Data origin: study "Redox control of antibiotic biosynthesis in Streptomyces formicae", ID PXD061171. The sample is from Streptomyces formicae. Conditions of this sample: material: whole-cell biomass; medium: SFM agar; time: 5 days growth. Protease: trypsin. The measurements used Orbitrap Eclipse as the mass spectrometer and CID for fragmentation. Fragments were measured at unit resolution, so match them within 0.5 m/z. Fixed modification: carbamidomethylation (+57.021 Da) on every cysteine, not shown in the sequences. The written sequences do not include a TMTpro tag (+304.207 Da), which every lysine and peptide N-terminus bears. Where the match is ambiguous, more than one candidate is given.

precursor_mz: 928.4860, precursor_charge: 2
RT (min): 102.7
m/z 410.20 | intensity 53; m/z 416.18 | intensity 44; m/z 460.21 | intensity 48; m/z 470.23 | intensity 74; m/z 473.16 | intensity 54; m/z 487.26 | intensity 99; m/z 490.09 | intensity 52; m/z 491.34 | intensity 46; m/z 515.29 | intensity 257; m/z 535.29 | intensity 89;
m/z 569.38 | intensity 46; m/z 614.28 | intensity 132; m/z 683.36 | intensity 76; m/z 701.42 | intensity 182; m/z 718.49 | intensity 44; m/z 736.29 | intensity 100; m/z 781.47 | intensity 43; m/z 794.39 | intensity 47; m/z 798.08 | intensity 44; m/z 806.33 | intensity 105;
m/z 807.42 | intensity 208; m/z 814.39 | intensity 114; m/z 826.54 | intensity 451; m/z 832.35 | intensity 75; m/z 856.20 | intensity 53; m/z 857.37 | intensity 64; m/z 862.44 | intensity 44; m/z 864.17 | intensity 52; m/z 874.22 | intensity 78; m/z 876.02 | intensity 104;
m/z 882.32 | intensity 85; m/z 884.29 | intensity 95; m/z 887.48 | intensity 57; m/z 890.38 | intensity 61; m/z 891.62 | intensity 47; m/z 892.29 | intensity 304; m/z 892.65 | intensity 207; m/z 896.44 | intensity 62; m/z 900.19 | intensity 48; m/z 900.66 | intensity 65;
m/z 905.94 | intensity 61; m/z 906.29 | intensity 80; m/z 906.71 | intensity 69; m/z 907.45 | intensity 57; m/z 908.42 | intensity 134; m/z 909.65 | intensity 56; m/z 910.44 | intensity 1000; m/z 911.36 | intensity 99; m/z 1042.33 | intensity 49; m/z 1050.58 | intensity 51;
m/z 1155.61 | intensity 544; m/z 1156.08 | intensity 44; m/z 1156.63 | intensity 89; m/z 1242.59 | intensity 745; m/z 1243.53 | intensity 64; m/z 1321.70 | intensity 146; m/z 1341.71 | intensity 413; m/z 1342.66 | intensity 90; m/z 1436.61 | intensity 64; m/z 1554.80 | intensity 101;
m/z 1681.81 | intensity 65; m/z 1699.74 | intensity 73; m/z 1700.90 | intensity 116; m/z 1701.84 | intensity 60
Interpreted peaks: 535.29 b2, 806.33 b5, 890.38 y7-18, 908.42 y7, 1050.58 y9, 1321.70 y12, 1436.61 y13, 1681.81 b13
Peptide matches:
* DDGTLAALCALFER [highly likely, 90%]
Mods: only the fixed ones | Chemical formula: C74[13C]7H131N19[15N]2O26S | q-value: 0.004 | Source protein: Erythropoiesis-stimulating protein (KY5_0477c, A0A291Q1X6) | Protein positions: 250-263 | Order not fixed by the main ion series: G3-L5, L8-E13